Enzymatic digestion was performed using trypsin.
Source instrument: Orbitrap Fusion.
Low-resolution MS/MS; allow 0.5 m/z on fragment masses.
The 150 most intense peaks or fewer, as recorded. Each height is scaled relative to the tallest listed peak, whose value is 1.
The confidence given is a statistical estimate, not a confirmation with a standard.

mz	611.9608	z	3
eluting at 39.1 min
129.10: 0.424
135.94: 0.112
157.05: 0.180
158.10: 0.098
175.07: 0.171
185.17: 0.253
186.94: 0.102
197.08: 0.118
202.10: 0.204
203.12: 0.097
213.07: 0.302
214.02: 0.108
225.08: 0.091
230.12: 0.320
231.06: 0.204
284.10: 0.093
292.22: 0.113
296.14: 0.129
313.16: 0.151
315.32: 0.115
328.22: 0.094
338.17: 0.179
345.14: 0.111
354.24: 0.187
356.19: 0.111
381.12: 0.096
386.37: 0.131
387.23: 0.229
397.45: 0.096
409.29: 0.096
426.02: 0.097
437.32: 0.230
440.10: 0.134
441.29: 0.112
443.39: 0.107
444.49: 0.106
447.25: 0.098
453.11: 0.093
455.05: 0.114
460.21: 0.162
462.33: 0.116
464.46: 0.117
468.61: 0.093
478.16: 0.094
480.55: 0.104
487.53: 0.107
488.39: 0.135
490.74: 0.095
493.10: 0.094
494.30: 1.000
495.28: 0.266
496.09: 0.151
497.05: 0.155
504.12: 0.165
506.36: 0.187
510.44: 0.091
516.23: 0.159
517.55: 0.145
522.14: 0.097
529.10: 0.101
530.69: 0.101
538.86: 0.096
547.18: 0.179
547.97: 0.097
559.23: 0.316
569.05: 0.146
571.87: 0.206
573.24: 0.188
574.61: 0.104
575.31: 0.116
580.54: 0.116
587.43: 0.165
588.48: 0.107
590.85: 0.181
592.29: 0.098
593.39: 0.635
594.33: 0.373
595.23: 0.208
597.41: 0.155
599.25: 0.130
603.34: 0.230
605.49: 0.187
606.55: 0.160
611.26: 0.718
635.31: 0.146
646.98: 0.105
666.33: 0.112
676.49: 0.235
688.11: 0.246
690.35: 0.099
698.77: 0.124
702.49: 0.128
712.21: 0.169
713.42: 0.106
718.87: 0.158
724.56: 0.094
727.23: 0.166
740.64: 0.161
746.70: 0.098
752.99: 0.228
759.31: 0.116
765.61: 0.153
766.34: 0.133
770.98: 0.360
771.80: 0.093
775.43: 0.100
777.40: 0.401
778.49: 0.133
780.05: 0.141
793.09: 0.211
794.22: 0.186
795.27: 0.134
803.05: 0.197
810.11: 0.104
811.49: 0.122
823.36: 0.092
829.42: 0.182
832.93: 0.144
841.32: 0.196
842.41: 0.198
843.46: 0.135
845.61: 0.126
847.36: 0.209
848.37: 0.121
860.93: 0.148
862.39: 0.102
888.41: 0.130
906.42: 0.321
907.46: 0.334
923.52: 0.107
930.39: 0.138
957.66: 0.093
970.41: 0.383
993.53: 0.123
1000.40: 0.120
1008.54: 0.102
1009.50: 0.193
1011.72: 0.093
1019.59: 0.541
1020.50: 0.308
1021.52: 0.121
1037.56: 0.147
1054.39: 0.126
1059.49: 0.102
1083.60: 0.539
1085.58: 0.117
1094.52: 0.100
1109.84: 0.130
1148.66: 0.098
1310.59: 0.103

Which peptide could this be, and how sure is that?
NDTEYKLETM(ox)VGVYR
Posterior probability: 0.99

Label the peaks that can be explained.
| m/z | ion |
|---|---|
| 175.07 | y1 |
| 338.17 | y2 |
| 437.32 | y3 |
| 494.30 | y4 |
| 593.39 | y5 |
| 970.41 | y8 |
| 1083.60 | y9 |
| 688.11 | y11(2+) |
| 803.05 | y13(2+) |
| 230.12 | b2 |
| 460.21 | b4 |
| 993.53 | b8 |
| 1094.52 | b9 |
| 213.07 | b2-17 |
| 313.16 | b3-18 |
| 202.10 | a2 |
| 495.28 | y4 13C |

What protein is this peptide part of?
Small ribosomal subunit protein eS7y (RPS7B, Q9M885), residues 161 to 175.

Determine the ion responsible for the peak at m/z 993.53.
Ion: b8. m/z: 993.53. Corresponds to the first 8 residues (NDTEYKLE), charge 1+.